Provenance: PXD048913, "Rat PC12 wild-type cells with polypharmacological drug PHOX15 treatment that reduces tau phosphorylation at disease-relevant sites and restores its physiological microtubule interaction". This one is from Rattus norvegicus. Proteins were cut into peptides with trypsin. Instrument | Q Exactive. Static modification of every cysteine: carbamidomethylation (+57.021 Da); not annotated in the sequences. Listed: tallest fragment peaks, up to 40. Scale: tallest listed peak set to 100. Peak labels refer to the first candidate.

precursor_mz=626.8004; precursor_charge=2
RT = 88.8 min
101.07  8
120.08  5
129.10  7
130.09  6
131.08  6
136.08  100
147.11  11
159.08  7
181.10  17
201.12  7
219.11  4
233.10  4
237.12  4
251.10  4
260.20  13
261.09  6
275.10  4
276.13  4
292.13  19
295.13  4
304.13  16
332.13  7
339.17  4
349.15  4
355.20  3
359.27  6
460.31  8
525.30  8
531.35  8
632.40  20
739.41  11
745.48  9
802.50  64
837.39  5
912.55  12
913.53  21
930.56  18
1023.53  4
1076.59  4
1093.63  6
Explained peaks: imm Q at 101.07 | y1-H2O at 129.10 | y1-NH3 at 130.09 | y1 at 147.11 | b2 at 201.12 | y2 at 260.20 | y7 at 837.39
Top candidate: LSSQMAEDMLK
Reliability: probable, 90%
Elemental formula: C51H89N13O19S2 | Calculated monoisotopic mass: 1251.5839 Da | Cleavages seen: 4 of 10 | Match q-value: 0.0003 | From protein: Glycine C-acetyltransferase (Gcat, A0A0G2K2Q2) | Observed mass: 1251.586 Da | Residues the ladder does not order: L1-S2, S3-Q4, M5-M9
Likely also present: GTYQGLTATVLK (2+, m/z 626.35): b2 at 159.08 | y3 at 359.27 | y4 at 460.31 | y5 at 531.35 | y6 at 632.40 | y7 at 745.48 | y8 at 802.50 | y9 at 930.56 | y10 at 1093.63